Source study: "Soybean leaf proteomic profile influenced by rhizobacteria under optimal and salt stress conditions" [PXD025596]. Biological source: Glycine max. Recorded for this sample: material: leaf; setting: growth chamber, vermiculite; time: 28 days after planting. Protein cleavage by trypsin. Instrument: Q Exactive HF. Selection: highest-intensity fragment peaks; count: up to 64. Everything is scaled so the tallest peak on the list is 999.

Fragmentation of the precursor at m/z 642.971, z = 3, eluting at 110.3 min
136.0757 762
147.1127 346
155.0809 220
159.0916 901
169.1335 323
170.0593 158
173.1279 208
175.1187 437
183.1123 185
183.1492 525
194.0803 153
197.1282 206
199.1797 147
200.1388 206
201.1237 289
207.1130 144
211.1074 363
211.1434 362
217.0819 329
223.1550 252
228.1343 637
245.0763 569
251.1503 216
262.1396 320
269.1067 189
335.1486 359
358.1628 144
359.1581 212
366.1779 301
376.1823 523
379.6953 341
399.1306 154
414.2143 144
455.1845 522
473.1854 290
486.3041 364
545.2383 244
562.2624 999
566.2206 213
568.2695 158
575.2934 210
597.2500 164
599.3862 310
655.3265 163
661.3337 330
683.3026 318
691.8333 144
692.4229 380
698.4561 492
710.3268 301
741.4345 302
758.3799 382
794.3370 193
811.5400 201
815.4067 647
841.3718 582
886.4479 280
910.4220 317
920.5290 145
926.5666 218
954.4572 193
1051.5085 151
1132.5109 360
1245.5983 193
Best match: VQWMHIDMAGPVWNDK 0.99
Modifications: none; Formula: C87H127N23O23S2; Calculated monoisotopic mass: 1925.8917 Da; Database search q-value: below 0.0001; Observed mass: 1925.891 Da; Residues whose order the peaks leave open: V1-Q2
Peak identities:
136.0757 762 none
147.1127 346 y1+
155.0809 220 internal GP
159.0916 901 immonium W
169.1335 323 internal PV-CO
170.0593 158 none
173.1279 208 none
175.1187 437 none
183.1123 185 none
183.1492 525 none
194.0803 153 none
197.1282 206 internal PV
199.1797 147 none
200.1388 206 a2+
201.1237 289 none
207.1130 144 none
211.1074 363 b2-NH3+
211.1434 362 none
217.0819 329 none
223.1550 252 internal HI-CO
228.1343 637 b2+
245.0763 569 none
251.1503 216 internal HI
262.1396 320 y2+
269.1067 189 internal MH
335.1486 359 none
358.1628 144 none
359.1581 212 y3-NH3+
366.1779 301 internal HID
376.1823 523 y3+
379.6953 341 y6++
399.1306 154 none
414.2143 144 b3+
455.1845 522 internal WMH
473.1854 290 none
486.3041 364 none
545.2383 244 y4-NH3+
562.2624 999 y4+
566.2206 213 none
568.2695 158 internal WMHI
575.2934 210 none
597.2500 164 none
599.3862 310 none
655.3265 163 none
661.3337 330 y5+
683.3026 318 none
691.8333 144 y12++
692.4229 380 none
698.4561 492 none
710.3268 301 none
741.4345 302 none
758.3799 382 y6+
794.3370 193 none
811.5400 201 none
815.4067 647 y7+
841.3718 582 none
886.4479 280 y8+
910.4220 317 b7+
920.5290 145 none
926.5666 218 none
954.4572 193 none
1051.5085 151 none
1132.5109 360 y10+
1245.5983 193 y11+
Looks chimeric with: DELDIVIPTIR, 2+, precursor 642.36. Ions: 175.12 (y1+); 245.08 (b2+); 358.16 (b3+); 473.19 (b4+); 486.30 (y4+); 599.39 (y5+); 698.46 (y6+); 811.54 (y7+); 926.57 (y8+)